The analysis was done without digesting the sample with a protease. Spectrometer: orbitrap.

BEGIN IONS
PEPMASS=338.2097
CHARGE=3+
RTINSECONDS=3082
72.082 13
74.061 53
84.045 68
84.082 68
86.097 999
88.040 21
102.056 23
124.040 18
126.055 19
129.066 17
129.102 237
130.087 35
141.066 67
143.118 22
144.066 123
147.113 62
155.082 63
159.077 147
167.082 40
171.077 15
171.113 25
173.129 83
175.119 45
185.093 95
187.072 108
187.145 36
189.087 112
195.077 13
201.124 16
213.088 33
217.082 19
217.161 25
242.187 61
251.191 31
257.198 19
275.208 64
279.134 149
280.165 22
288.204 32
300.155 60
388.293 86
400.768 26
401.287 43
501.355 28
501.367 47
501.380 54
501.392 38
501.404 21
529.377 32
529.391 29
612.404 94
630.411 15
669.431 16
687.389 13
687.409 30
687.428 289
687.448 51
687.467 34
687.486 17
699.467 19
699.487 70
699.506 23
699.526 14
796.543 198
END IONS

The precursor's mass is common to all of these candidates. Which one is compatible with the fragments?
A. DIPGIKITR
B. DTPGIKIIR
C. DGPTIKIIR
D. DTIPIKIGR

B fits best.

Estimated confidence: 0.99
Assigned peaks: T immonium (74.061), K-NH3 immonium (84.082), L/I immonium (86.097), a1 (88.040), y1 (175.119), a2 (189.087), b2 (217.082), y2 (288.204), y3 (401.287), y4 (529.377), y6 (699.487), y7 (796.543)